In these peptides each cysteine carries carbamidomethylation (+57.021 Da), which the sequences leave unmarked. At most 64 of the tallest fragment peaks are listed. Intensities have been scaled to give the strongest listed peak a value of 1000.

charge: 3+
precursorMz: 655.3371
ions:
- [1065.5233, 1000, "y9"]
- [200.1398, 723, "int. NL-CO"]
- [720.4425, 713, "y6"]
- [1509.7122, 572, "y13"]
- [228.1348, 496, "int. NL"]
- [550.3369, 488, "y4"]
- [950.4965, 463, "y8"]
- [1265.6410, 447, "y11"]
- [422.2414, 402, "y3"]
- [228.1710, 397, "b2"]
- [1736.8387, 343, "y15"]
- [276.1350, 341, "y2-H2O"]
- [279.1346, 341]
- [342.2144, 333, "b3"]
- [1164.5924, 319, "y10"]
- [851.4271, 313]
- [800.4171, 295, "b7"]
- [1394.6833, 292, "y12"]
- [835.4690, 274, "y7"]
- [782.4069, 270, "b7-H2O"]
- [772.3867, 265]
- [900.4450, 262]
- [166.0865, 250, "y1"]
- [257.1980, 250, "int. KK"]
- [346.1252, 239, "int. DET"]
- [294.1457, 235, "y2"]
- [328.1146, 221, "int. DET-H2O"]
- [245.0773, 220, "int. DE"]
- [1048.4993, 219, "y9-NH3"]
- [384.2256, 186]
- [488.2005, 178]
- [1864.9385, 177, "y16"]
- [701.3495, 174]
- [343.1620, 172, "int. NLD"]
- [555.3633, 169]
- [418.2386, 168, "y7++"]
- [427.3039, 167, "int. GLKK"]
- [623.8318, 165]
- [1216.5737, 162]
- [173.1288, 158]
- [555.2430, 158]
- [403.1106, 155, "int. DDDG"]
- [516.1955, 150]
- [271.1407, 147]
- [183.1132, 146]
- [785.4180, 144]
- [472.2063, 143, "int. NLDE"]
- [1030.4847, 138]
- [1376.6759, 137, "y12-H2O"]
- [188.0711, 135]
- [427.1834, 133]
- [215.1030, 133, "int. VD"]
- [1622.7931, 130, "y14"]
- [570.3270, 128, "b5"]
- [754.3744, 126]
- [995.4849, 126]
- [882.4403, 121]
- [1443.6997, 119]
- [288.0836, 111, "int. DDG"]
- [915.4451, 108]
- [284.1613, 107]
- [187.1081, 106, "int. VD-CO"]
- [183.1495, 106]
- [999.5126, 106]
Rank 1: VKNLDETVDDDGLKKQF
Conf.: 99%
Next best: none in contention
PTMs: none; Formula: C85H138N22O31; Order not fixed by the main ion series: G12-L13

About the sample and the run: The sample was sourced from Caenorhabditis elegans. Sample conditions: strain: syp-4::ha(ie29); gfp::cosa-1(meIs8); genotype: HA-tagged SYP-4, GFP-tagged COSA-1; material: meiotic nuclei from germline; time: young adult (48 hours after L1); medium: peptone-enriched nematode growth medium with E. coli OP50; treatment: bait: anti-HA antibody (SYP-4::HA); extract: anti-HA immunoprecipitation, in-gel digestion. Peptides were produced with chymotrypsin as the protease.